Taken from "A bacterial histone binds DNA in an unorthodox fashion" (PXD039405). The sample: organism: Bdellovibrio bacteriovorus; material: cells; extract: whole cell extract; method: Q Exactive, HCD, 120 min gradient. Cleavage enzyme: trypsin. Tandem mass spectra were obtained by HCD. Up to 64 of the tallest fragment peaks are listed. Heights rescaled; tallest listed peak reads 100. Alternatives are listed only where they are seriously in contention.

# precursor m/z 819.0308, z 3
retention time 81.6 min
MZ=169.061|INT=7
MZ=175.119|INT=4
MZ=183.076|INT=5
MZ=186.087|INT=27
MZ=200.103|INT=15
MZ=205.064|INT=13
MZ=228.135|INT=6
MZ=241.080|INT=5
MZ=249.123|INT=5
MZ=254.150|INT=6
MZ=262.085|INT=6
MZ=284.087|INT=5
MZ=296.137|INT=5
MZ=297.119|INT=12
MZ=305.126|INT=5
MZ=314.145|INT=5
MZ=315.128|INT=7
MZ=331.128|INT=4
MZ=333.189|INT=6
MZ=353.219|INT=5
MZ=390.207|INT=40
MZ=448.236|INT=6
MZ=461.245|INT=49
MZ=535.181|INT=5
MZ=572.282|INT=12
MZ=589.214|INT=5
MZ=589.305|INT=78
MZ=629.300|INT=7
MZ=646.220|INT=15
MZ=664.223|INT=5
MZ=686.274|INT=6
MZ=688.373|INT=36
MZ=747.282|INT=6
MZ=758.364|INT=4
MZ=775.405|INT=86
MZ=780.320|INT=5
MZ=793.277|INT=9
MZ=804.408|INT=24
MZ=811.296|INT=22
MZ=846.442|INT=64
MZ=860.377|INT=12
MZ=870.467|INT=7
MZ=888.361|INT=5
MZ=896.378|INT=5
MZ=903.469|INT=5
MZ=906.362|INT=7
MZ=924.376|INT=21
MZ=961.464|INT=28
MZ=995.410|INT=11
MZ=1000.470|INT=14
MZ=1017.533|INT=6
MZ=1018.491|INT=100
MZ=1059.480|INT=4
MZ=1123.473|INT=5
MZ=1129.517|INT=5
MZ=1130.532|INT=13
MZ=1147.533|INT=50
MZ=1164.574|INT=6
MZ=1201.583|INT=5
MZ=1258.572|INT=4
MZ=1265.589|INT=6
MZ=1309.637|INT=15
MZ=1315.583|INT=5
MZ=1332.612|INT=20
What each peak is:
1018.491 → y11+
775.405 → y8+
589.305 → y6+
846.442 → y9+
1147.533 → y12+
461.245 → y5+
390.207 → y4+
688.373 → y7+
961.464 → y10+
186.087 → internal QG
811.296 → b8+
924.376 → b9+
1332.612 → y14+
200.103 → internal AQ
1000.470 → y11-H2O+
205.064 → b2+
297.119 → internal GQE-H2O
572.282 → y6-NH3+
860.377 → b9-CH4SO+
995.410 → b10+
793.277 → b8-H2O+
315.128 → internal GQE
906.362 → b9-H2O+
629.300 → y13-H2O++
262.085 → b3+
228.135 → internal VQ
333.189 → y3+
1129.517 → y12-H2O+
896.378 → a9+
1315.583 → y14-NH3+
1123.473 → b11+
535.181 → b6+
664.223 → b7+
314.145 → internal QGQ
175.119 → y1+
1258.572 → y13-NH3+
1059.480 → b11-CH4SO+
Rank 1: GM(+15.99)GASDEFIAQGQEGDASVQAGGTR [99%]
Calculated mass: 2454.0717 Da
Share of listed intensity explained: 81%
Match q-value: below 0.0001
Source protein: Uncharacterized protein (B9G79_02910, A0A1Z3N548)
Position in protein: 116-140
Organism: Bdellovibrio bacteriovorus
Order taken from the database: G1-M2, A4-D6, G12-Q13, G23-T24